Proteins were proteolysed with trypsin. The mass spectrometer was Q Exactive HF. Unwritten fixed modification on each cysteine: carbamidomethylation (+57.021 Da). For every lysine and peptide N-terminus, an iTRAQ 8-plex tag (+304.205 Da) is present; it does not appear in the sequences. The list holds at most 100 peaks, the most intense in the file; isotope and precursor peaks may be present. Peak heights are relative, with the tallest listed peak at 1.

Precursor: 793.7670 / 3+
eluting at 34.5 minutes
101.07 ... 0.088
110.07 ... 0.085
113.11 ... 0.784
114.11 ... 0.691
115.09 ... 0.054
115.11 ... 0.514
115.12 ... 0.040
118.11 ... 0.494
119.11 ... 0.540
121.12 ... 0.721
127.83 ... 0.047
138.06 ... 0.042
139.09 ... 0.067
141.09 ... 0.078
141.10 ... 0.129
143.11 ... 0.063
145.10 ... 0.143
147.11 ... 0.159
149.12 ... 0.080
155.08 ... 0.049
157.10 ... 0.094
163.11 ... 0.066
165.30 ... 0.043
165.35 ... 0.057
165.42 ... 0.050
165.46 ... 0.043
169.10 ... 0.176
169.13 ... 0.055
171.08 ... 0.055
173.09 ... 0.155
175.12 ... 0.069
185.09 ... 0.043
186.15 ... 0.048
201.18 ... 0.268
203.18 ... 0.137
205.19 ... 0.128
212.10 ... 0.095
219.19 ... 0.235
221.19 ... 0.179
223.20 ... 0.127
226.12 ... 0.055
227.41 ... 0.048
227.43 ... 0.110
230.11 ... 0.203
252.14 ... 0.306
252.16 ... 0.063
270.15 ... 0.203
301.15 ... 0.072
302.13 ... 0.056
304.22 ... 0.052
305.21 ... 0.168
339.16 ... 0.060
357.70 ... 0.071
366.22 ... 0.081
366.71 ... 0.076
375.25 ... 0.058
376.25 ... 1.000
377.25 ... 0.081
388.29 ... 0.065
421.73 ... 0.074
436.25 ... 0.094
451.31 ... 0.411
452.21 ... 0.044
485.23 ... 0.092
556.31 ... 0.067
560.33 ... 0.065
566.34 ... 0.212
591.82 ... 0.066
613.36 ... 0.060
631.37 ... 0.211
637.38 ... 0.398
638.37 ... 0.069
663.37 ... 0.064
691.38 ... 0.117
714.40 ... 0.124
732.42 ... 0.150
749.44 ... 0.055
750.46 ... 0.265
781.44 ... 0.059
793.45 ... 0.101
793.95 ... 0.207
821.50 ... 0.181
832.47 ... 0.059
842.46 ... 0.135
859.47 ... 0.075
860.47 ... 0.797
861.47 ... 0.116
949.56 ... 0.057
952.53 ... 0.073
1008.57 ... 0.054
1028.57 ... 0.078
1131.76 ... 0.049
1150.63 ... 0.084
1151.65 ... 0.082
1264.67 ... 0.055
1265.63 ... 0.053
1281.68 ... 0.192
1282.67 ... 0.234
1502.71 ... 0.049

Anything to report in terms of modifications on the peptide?
The answer is no.

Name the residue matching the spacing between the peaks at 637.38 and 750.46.
They sit 113.08 apart, and that matches leucine or isoleucine (L/I) (residue mass 113.08).

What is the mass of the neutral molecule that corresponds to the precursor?
2378.279 Da. Working: subtract the proton mass 1.00728 from the m/z, then multiply by 3.

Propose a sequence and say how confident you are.
1. APSATQPATAETQAIADK (prob. 0.99)

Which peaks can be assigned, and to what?
101.07 -> Q immonium | 113.11 -> tag reporter | 114.11 -> tag reporter | 115.11 -> tag reporter | 115.12 -> tag reporter | 118.11 -> tag reporter | 119.11 -> tag reporter | 121.12 -> tag reporter | 270.15 -> internal PAT | 301.15 -> internal ATQ | 302.13 -> internal TAE | 305.21 -> intact tag | 376.25 -> b1 | 377.25 -> b1+i | 451.31 -> y1 | 485.23 -> internal PSATQ | 560.33 -> b3 | 566.34 -> y2 | 613.36 -> b4-H2O | 631.37 -> b4 | 637.38 -> y3 | 714.40 -> b5-H2O | 732.42 -> b5 | 750.46 -> y4 | 821.50 -> y5 | 832.47 -> a6 | 842.46 -> b6-H2O | 860.47 -> b6 | 861.47 -> b6+i | 949.56 -> y6 | 1028.57 -> b8

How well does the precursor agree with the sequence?
With a calculated m/z of 793.7707, the error comes to -4.7 ppm.

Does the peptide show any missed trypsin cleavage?
No missed cleavages.

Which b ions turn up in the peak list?
b1, b3, b4, b5, b6 and b8.